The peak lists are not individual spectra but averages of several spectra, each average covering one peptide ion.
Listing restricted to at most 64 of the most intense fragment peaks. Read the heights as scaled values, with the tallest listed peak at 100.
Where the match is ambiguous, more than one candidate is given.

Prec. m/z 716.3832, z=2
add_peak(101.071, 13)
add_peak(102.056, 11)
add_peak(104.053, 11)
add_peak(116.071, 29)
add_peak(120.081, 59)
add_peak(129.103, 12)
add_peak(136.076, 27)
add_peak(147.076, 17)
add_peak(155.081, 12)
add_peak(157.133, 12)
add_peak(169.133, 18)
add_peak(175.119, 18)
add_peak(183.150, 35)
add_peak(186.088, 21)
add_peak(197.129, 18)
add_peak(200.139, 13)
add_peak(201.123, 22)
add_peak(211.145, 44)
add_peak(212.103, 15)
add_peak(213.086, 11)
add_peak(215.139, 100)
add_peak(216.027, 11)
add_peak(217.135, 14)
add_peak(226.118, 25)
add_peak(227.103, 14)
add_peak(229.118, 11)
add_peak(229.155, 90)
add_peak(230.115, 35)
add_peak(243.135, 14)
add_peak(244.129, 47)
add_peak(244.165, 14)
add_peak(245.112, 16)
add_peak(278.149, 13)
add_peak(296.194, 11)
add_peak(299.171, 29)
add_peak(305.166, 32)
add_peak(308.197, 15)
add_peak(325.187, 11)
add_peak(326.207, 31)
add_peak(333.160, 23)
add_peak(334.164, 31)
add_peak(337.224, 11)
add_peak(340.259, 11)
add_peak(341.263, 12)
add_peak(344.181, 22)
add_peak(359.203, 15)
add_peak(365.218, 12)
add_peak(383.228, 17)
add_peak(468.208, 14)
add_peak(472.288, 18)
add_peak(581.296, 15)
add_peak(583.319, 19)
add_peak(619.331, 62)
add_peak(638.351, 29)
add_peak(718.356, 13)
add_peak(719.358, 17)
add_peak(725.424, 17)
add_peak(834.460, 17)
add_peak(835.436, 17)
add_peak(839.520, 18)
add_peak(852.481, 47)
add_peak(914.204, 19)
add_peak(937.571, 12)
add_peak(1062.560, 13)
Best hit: (+43.01)-AALANLFSELPSR
Probability correct: 90%
Elemental formula: C63H102N18O20; Share of listed intensity explained: 15%; Cleavages seen: 7 of 12; Stretches of unproven order: A1-A2, N5-L6, F7-E9, P11-S12
Matched peaks: {"102.056": "E immonium", "120.081": "F immonium", "175.119": "y1", "186.088": "b2", "299.171": "b3", "359.203": "y3", "472.288": "y4", "583.319": "y5-H2O", "835.436": "y7", "1062.560": "y9"}

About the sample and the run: The analysed material came from Escherichia coli. Frag. method: HCD.